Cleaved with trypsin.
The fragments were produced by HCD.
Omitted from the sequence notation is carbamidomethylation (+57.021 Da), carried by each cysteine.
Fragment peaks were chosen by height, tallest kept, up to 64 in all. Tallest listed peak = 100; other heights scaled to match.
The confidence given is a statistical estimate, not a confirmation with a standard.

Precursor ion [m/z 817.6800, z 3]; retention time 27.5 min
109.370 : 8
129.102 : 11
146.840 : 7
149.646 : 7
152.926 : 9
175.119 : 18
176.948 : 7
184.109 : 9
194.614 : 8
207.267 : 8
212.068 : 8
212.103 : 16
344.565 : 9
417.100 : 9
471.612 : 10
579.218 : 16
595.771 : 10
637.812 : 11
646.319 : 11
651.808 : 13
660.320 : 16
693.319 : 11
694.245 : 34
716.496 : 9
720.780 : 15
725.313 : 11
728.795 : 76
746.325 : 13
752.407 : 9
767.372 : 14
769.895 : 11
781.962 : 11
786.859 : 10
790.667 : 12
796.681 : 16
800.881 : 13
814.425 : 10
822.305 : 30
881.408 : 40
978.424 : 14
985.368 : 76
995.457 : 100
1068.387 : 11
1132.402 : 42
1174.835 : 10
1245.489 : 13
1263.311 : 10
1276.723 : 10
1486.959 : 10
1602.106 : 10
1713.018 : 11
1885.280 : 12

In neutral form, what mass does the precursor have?
The expression (m/z − 1.00728) × 3 evaluates to 2450.018 Da.

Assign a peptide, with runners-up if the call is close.
YRTTSSANNPNLM[Oxidation]YQDECDR
Estimated confidence: near certain
Runners-up: none in contention

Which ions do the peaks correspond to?
y1 at 175.119, int(NP-CO) at 184.109, int(NP) at 212.103, y4 at 579.218, b12-NH3(2+) at 651.808, b12(2+) at 660.320, y5 at 694.245, y11(2+) at 728.795, b7 at 767.372, y6 at 822.305, b8 at 881.408, b9-NH3 at 978.424, y7 at 985.368, b9 at 995.457, y8 at 1132.402, y9 at 1245.489

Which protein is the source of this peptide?
Probable ATP-dependent RNA helicase DDX17 (DDX17, Q92841), residues 567 to 586.